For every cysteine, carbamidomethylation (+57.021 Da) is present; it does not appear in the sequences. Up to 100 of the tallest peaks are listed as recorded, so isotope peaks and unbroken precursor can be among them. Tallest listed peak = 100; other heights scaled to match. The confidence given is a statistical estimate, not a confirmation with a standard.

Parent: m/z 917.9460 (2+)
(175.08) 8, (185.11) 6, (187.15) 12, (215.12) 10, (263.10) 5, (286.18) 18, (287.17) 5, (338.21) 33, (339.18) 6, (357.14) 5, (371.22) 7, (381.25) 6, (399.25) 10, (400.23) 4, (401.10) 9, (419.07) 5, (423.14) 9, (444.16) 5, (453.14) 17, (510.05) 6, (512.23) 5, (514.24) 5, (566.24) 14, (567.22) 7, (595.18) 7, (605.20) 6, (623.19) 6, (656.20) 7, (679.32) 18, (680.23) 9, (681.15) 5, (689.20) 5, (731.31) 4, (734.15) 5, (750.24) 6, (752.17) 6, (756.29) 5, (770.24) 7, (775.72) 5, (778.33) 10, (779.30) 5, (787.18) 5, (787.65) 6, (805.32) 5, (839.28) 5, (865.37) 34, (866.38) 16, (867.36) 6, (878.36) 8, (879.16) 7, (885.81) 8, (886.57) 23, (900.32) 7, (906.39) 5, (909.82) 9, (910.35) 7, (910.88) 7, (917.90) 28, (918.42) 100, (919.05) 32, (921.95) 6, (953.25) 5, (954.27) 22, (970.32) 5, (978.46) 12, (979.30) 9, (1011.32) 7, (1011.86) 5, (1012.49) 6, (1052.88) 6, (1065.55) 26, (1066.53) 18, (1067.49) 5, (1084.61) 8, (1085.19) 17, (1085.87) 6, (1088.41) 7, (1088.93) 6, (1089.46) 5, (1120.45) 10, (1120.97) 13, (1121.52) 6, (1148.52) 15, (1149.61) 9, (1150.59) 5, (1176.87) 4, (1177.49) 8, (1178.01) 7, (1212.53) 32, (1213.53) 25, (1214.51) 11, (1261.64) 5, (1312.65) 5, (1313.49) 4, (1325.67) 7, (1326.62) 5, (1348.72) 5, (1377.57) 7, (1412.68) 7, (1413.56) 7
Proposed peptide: FDCSIM(ox)SLSVLLDYR 90%
Mods: oxidation on M6
Calculated monoisotopic mass: 1833.8641 Da
Precursor error: +7.3 ppm
Share of listed intensity explained: 37%
Bonds covered: 13 of 14
From protein: Cell division cycle and apoptosis regulator protein 1 (Ccar1, Q8CH18)
Protein positions: 739-753
Fragment annotation: 175.08 (y1), 338.21 (y2), 453.14 (y3), 566.24 (y4), 679.32 (y5), 778.33 (y6), 865.37 (y7), 978.46 (y8), 1065.55 (y9), 1212.53 (y10), 1325.67 (y11), 1412.68 (y12), 263.10 (b2), 423.14 (b3), 510.05 (b4), 623.19 (b5), 770.24 (b6), 970.32 (b8), 605.20 (b5-H2O), 752.17 (b6-H2O), 839.28 (b7-H2O), 595.18 (a5), 567.22 (y4 iso1), 680.23 (y5 iso1), 779.30 (y6 iso1), 866.38 (y7 iso1), 979.30 (y8 iso1), 1066.53 (y9 iso1), 1213.53 (y10 iso1), 1326.62 (y11 iso1), 1413.56 (y12 iso1)

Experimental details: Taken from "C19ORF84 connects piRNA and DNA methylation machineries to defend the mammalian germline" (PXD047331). Sample source (organism): Mus musculus. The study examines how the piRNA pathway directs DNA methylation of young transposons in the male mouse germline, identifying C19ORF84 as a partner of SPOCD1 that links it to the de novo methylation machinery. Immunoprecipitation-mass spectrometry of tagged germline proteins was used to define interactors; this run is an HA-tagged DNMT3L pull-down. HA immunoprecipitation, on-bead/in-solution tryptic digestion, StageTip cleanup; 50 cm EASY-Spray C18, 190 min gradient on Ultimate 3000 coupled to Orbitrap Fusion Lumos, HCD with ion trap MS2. Proteins were proteolysed with trypsin. Instrument used: Orbitrap Fusion Lumos. Fragmentation used: HCD. Fragment masses are of low resolution, good to about 0.5 m/z.